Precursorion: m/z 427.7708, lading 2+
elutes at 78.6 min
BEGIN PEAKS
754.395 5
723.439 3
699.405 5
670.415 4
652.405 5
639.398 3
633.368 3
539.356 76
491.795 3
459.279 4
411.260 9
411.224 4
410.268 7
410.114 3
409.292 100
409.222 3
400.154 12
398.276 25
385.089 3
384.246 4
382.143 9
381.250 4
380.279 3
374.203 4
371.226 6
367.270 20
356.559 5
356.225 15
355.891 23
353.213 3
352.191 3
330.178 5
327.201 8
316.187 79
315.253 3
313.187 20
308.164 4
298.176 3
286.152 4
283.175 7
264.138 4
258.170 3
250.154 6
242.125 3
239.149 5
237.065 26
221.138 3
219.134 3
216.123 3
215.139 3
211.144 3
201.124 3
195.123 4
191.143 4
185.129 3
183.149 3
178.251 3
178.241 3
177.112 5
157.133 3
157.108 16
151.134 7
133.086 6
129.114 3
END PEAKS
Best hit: IAQILPSL - 80%
Peak identities:
- a2, 157.133
- b2, 185.129
- y2-H2O, 201.124
- y2, 219.134
- y3-H2O, 298.176
- b3, 313.187
- y3, 316.187
- y4-H2O, 411.260
- b5, 539.356
- y6-H2O, 652.405
- y6, 670.415
- b7, 723.439

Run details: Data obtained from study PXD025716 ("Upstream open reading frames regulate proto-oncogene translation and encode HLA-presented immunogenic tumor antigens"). In terms of species, the sample is from Homo sapiens. Conditions of this sample: material: CD34-enriched hematopoietic progenitor cells from mobilized blood; clinical group: benign (no hematological malignancy); extract: HLA class I peptides (W6/32 immunoaffinity); method: nano-LC-MS/MS, Orbitrap Fusion Lumos, CID, positive. Data were acquired on peptides that had not been treated with a protease. Fragmented using CID.